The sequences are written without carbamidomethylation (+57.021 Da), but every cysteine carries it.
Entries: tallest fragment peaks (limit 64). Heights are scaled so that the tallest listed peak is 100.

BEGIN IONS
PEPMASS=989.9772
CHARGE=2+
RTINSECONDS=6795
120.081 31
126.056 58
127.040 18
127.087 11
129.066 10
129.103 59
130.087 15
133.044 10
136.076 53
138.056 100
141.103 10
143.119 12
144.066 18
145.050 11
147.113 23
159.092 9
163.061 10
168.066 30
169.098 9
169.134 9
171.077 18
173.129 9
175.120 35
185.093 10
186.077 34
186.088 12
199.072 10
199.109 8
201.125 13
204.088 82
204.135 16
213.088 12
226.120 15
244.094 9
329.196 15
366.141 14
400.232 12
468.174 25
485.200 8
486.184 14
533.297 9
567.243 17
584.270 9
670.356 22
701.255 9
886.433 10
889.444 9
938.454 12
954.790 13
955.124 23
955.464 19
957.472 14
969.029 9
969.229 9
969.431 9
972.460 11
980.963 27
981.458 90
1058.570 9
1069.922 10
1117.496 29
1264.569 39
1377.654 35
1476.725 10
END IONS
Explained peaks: y1 at 147.113 | y2 at 204.135 | y5 at 533.297 | y6 at 670.356 | y8 at 886.433 | y9 at 957.472 | y10 at 1117.496 | y11 at 1264.569 | y12 at 1377.654 | y13 at 1476.725 | b2 at 186.088 | y1-H2O at 129.103 | y1-NH3 at 130.087 | b5-H2O at 485.200 | b5-NH3 at 486.184 | b6-H2O at 584.270 | prec-H2O^2 at 980.963 | prec-NH3^2 at 981.458 | immonium F at 120.081 | immonium C(cam) at 133.044
Likeliest peptide: QGSETVLFCATDHSLEGK (high)
Modifications: only the fixed ones; Chemical formula: C83H131N23O31S; Mass error: +15.0 ppm; Matched intensity: 36%; Bond coverage: 11 of 17; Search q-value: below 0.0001; Species: Bombyx mori; Measured neutral mass: 1977.940 Da; Stretches of unproven order: Q1-G2, S3-T5, T11-D12, S14-E16

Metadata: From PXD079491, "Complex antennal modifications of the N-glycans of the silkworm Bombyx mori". Source organism: Bombyx mori. The peptides come from proteins digested with trypsin. The instrument was Q Exactive HF, and the fragmentation method was HCD.